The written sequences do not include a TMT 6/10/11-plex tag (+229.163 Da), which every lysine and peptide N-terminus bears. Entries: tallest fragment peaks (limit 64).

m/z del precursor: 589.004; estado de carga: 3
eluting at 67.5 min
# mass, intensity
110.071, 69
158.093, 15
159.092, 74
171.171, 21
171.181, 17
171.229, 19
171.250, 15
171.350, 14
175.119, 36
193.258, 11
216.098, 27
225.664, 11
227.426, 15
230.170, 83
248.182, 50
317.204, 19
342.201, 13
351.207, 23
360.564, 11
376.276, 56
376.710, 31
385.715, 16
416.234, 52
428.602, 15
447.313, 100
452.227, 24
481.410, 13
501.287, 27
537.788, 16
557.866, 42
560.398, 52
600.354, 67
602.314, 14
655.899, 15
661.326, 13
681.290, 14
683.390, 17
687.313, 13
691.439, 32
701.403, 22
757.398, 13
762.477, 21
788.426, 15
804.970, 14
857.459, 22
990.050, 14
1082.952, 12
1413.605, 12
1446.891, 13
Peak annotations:
ion	m/z
y2	447.313
whole tag	230.170
b4	600.354
y1	376.276
y3	560.398
y4	691.439
b3	501.287
b7-H2O	857.459
b5	701.403
y5	762.477
b1	317.204
b5-H2O	683.390
b6	788.426
Plausible peptides:
1) SPSVTSSQAMLAK (confidence 99%)
PTMs: only the fixed ones
Calculated monoisotopic mass: 1763.9857 Da
Cleavages seen: 10 of 12
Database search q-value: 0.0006
Protein's organism: Homo sapiens
Precursor neutral mass: 1763.990 Da
Order not shown by the fragments: P2-S3, S7-Q8

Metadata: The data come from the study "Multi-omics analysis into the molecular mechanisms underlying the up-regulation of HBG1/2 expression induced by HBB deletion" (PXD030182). The biological source of the sample is Homo sapiens. Conditions of this sample: strain: HUDEP2; material: cells; mixed conditions: wild type and HBB knockout. The sample was digested using trypsin. Note that the data were acquired on LTQ Orbitrap with HCD fragmentation.